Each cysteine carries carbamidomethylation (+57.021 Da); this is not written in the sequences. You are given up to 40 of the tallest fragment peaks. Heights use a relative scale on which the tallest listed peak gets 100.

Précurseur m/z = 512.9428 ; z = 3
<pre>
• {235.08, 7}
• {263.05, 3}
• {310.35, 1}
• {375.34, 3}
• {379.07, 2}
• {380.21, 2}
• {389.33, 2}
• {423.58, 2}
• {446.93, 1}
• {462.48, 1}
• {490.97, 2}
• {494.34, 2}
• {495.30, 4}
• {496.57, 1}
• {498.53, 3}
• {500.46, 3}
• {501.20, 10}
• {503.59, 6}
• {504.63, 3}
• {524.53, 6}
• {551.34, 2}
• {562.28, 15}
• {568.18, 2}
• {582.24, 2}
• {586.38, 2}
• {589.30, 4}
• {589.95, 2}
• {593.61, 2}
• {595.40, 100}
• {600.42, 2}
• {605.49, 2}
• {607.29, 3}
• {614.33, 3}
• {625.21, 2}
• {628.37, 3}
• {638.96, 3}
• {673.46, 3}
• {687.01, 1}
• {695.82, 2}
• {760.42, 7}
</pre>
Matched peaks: b4-H2O = 495.30, y5 = 673.46, b11^2 = 695.82, y6 = 760.42
Rank 1: VRKETYSSYIYK
Posterior probability: 0.99
Mods: none
Chemical formula: C71H109N17O21
Precursor error: +5.3 ppm
Explained intensity: 7%
Bond coverage: 3 of 11
Species: Saccharomyces cerevisiae
Observed mass: 1535.807 Da
Residues whose order the peaks leave open: V1-Y6, S8-Y11

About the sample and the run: Derived from Saccharomyces cerevisiae. Proteins were proteolysed with trypsin. The measurements used LTQ Orbitrap as the mass spectrometer and CID for fragmentation. Low-resolution MS/MS; allow 0.5 m/z on fragment masses.